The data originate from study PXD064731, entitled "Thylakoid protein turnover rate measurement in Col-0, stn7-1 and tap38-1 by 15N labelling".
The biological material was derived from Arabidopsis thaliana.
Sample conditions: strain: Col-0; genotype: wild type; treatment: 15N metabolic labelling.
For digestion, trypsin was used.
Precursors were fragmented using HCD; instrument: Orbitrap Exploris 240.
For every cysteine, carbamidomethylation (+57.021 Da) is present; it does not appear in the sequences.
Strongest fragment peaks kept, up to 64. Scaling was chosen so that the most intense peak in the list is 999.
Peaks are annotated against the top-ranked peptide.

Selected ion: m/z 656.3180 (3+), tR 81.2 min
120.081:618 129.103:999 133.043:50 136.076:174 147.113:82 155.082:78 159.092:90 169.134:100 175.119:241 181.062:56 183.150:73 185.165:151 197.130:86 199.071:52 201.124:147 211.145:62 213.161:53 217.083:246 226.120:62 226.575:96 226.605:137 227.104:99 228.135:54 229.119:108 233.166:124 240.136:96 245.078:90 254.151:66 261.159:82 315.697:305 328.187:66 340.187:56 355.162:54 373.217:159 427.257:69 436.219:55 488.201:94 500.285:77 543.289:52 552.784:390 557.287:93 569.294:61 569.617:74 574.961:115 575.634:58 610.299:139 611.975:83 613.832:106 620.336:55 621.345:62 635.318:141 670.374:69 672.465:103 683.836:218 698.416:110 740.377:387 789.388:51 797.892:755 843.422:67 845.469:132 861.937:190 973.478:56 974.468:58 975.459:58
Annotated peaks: [(120.081, "immonium F"), (159.092, "immonium W"), (175.119, "y1"), (201.124, "int(DL-28)"), (217.083, "a2"), (229.119, "int(DL)"), (233.166, "int(LF-28)"), (245.078, "b2"), (261.159, "int(LF)"), (315.697, "y4^2"), (355.162, "b3-18"), (488.201, "b4"), (552.784, "y8^2"), (574.961, "y13^3"), (610.299, "y9^2"), (683.836, "y10^2"), (740.377, "y11^2"), (797.892, "y12^2"), (843.422, "y6-17"), (861.937, "y13^2"), (973.478, "y7-18")]
Peptide candidates:
1. DEKDLFDIMDDWLRR - confident, 99%
Elemental formula: C86H131N23O28S; Calculated mass: 1965.9255 Da; Error: +3.4 ppm; Share of listed intensity explained: 50%; Backbone bonds with an ion: 8 of 14; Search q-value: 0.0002; Neutral mass: 1965.932 Da